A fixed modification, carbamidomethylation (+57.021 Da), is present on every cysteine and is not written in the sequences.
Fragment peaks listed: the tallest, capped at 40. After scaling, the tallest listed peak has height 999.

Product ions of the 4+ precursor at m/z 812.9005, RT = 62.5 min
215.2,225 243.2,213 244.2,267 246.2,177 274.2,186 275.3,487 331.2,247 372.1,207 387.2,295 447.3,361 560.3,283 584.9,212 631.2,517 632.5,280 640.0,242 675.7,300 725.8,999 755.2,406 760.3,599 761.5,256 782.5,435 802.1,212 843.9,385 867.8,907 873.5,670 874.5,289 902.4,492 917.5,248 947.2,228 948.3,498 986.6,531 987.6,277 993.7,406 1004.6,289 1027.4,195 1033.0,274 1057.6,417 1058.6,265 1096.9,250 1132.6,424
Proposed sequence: GDVDIDDHHTTEDIGICLGQALLEALGDKK
Confidence: 99%
Lower-ranked matches: none
Molecular formula: C137H222N38O51S
Calculated monoisotopic mass: 3247.5667 Da
Precursor error: +1.9 ppm
Share of listed intensity explained: 66%
Backbone bonds with an ion: 14 of 29
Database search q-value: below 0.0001
Protein match: Imidazoleglycerol-phosphate dehydratase (hisB, O34683)
Position in protein: 57-86
Order taken from the database: G1-D4, D6-D13, G15-I16, L18-Q20, G27-D28
Assignments: 244.2 is a3 | 275.3 is y2 | 372.1 is y3-18 | 387.2 is b4 | 447.3 is y4 | 560.3 is y5 | 631.2 is y6 | 725.8 is b13^2 | 755.2 is b21^3 | 760.3 is y7 | 782.5 is b14^2 | 802.1 is b15-18^2 | 843.9 is y16^2 | 867.8 is b16^2 | 873.5 is y8 | 874.5 is y8 13C | 917.5 is y25^3 | 947.2 is b17^2 | 986.6 is y9 | 987.6 is y9 13C | 1057.6 is y10 | 1058.6 is y10 13C | 1096.9 is b20^2

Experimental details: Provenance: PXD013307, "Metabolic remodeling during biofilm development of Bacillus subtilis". Source species: Bacillus subtilis subsp. subtilis NCIB 3610 = ATCC 6051 = DSM 10. Conditions of this sample: strain: NCIB 3610; material: pellicle biofilm cells; time: 32 h. Proteolytic enzyme: trypsin. Ion dissociation was performed by HCD. Fragments were measured at unit resolution, so match them within 0.5 m/z.